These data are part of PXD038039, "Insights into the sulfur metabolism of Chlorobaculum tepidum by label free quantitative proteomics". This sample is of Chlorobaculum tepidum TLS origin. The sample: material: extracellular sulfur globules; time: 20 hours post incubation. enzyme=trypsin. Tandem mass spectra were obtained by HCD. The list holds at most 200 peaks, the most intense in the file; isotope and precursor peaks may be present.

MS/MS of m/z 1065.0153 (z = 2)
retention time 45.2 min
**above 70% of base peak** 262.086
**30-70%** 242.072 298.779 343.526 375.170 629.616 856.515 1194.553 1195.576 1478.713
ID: M[Oxidation]NIYIGNLPYSVTDEDLR
P(correct): 90%
Close rivals: nothing close
Modifications: oxidation on M1
Chemical formula: C93H145N23O32S
Intensity explained: 52%
Cleavages seen: 4 of 17
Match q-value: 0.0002
Taxon: Chlorobaculum tepidum
Observed mass: 2128.016 Da
Fragment ions: b2 (262.086), b3 (375.170), b10 (1195.576), y13 (1478.713)